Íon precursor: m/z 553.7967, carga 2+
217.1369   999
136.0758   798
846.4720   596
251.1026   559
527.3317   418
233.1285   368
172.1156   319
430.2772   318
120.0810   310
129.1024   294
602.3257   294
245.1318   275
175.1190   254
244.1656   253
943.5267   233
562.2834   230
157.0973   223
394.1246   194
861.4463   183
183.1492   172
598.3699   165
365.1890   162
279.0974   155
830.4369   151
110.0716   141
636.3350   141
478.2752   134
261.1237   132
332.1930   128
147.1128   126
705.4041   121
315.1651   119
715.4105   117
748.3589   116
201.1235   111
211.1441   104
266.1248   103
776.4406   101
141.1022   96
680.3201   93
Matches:
1) YPPLGFSTPK	99%
Modifications: none; Chemical formula: C54H79N11O14; Calculated monoisotopic mass: 1105.5808 Da; Precursor error: -1.8 ppm; Intensity explained: 35%; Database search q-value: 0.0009; Measured neutral mass: 1105.579 Da; Order taken from the database: P3-L4, G5-T8
Explained peaks: 120.0810 (immonium F) | 129.1024 (y1-18) | 136.0758 (immonium Y) | 147.1128 (y1) | 233.1285 (a2) | 244.1656 (y2) | 261.1237 (b2) | 562.2834 (y5-17) | 636.3350 (y6) | 846.4720 (y8) | 943.5267 (y9)

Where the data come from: The study's record names Spodoptera frugiperda and Trichoplusia ni. Sample details: strain: Sf21; material: cells; extract: tryptic peptides, high pH reversed-phase prefractionated; method: MaxQuant Andromeda peak list, HCD FTMS. Protease for the digest: trypsin. The peak lists were processed by MaxQuant, which moves fragments of known charge to their 1+ m/z.